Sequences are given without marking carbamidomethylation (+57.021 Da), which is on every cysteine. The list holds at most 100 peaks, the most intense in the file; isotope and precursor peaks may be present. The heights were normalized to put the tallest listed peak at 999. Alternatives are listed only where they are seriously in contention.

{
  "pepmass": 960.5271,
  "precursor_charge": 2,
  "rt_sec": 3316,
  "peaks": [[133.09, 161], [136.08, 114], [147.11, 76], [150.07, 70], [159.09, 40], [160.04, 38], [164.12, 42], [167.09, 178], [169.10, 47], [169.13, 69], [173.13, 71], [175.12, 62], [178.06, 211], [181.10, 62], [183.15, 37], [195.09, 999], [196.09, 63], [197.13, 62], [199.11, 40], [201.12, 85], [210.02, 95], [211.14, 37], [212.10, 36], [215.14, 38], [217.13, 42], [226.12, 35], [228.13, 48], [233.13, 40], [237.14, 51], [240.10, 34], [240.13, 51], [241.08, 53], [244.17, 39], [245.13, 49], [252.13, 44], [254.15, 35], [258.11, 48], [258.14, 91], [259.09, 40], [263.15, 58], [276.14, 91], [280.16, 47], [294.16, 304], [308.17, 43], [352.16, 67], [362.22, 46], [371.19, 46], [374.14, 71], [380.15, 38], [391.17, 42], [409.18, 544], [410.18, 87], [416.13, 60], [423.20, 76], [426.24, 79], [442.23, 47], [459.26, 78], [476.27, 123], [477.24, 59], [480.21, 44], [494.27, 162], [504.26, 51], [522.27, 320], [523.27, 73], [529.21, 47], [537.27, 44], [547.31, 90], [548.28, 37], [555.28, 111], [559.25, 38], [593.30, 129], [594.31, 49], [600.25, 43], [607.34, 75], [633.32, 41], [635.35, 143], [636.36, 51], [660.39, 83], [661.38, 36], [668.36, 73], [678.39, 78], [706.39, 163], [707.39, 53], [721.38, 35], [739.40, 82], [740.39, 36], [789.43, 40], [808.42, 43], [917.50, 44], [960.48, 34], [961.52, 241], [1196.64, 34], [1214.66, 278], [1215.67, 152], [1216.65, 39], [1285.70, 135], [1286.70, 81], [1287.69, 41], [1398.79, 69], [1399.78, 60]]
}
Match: GHVDILAPTVQELASLEK - very high
Explained intensity: 62%
Bond coverage: 12 of 17
From protein: ATP-dependent RNA helicase DDX1 (ddx1, A2VD92)
Residues: 703-720
Protein's organism: Xenopus laevis
Measured neutral mass: 1919.040 Da
Fragment ions: [(147.11, "y1"), (476.27, "y4"), (547.31, "y5"), (660.39, "y6"), (789.43, "y7"), (917.50, "y8"), (1214.66, "y11"), (1285.70, "y12"), (1398.79, "y13"), (195.09, "b2"), (294.16, "b3"), (409.18, "b4"), (522.27, "b5"), (635.35, "b6"), (706.39, "b7"), (258.14, "y2-H2O"), (1196.64, "y11-H2O"), (276.14, "b3-H2O"), (391.17, "b4-H2O"), (504.26, "b5-H2O"), (167.09, "a2"), (494.27, "a5"), (678.39, "a7"), (169.10, "int. AP"), (173.13, "int. TV-CO"), (181.10, "int. PT-H2O"), (199.11, "int. PT"), (201.12, "int. TV"), (228.13, "int. VQ"), (237.14, "int. HV"), (240.10, "int. QE-H2O"), (258.11, "int. QE"), (352.16, "int. HVD"), (371.19, "int. QEL"), (426.24, "int. PTVQ"), (555.28, "int. PTVQE"), (668.36, "int. PTVQEL"), (196.09, "b2 isotope"), (410.18, "b4 isotope"), (523.27, "b5 isotope"), (636.36, "b6 isotope"), (707.39, "b7 isotope"), (1215.67, "y11 isotope"), (1286.70, "y12 isotope")]

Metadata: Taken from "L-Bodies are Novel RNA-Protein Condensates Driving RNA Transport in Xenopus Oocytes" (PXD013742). Species sampled: Xenopus laevis. The study isolates L-bodies, RNA-protein condensates involved in RNA localization in Xenopus oocytes, and characterizes their proteome. Cross-linked stage II oocyte lysate was separated by size-exclusion chromatography, and void-volume fraction pools were immunoprecipitated with antibodies against an hnRNP protein or Staufen, or with control IgG, for LC-MS/MS. Recorded for this sample: material: oocyte lysate, cross-linked, size-exclusion void-volume fractions; time: stage II oocyte. The protease used was trypsin. The data come from Q Exactive.